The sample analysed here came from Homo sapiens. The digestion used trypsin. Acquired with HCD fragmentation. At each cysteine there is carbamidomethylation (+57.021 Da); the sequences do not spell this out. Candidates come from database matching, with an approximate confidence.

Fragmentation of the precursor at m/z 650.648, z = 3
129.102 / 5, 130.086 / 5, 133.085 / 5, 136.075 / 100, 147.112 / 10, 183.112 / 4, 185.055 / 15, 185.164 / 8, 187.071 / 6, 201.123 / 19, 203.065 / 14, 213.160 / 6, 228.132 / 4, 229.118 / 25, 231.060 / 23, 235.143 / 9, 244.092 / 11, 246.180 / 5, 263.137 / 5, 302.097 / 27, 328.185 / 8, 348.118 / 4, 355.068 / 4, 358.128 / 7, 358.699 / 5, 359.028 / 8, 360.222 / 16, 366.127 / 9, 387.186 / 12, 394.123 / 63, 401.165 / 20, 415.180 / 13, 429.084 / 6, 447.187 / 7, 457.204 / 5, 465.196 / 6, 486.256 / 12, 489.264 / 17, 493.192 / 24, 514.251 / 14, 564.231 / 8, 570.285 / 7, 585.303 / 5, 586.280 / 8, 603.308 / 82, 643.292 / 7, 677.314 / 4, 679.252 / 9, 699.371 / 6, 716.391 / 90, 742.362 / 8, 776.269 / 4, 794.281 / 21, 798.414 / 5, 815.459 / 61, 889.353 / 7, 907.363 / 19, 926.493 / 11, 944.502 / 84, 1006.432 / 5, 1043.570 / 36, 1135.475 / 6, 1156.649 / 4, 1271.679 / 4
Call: DDYVGEDIVEVINENVK
Match confidence: 0.99
Theoretical neutral mass: 1948.9266 Da | Explained intensity: 87% | Backbone bonds with an ion: 14 of 16 | Protein match: Interleukin-1 receptor type 1 (IL1R1, P14778) | Position in protein: 429-445 | Neutral mass: 1948.922 Da
Fragment matches: 129.102 is y1-H2O; 130.086 is y1-NH3; 136.075 is imm Y; 147.112 is y1; 185.164 is internal IV-CO; 187.071 is internal GE; 201.123 is internal DI-CO; 203.065 is a2; 213.160 is internal IV; 228.132 is internal IN; 229.118 is internal DI; 231.060 is b2; 235.143 is internal YV-CO; 244.092 is internal NE; 246.180 is y2; 263.137 is internal YV; 302.097 is internal GED; 328.185 is internal DIV; 358.699 is y6(2+); 360.222 is y3; 366.127 is a3; 394.123 is b3; 401.165 is internal VGED; 415.180 is internal GEDI; 457.204 is internal NENV; 465.196 is a4; 489.264 is y4; 493.192 is b4; 585.303 is y5-H2O; 586.280 is y5-NH3; 603.308 is y5; 679.252 is b6; 699.371 is y6-NH3; 716.391 is y6; 776.269 is b7-H2O; 794.281 is b7; 815.459 is y7; 889.353 is b8-H2O; 907.363 is b8; 926.493 is y8-H2O; 944.502 is y8; 1006.432 is b9; 1043.570 is y9; 1135.475 is b10; 1156.649 is y10; 1271.679 is y11